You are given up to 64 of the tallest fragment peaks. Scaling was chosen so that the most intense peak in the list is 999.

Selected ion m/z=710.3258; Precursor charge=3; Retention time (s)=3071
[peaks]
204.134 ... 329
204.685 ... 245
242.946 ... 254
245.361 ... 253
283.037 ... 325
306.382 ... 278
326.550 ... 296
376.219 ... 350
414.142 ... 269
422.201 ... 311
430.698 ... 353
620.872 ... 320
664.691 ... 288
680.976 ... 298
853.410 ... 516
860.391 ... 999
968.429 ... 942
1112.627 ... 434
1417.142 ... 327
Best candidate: IM(+15.99)RGEADAMAVDGGEAYTAGK
Estimated probability: 0.90
Chemical formula: C87H141N25O33S2
Calculated mass: 2127.9565 Da
Share of listed intensity explained: 47%
Backbone bonds with an ion: 5 of 20
Order not shown by the fragments: I1-A8, M9-V11, G13-Y17, T18-A19, G20-K21
Interpreted peaks:
| m/z | ion |
|---|---|
| 204.134 | y2+ |
| 376.219 | y4+ |
| 430.698 | b8++ |
| 853.410 | y9+ |
| 860.391 | b8+ |
| 968.429 | y10+ |

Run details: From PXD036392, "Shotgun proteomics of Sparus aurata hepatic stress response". The sample was prepared from Sparus aurata. Experimental condition: material: liver; trial: overcrowding; time: 54 days. The protease used was trypsin. Instrument = Q Exactive.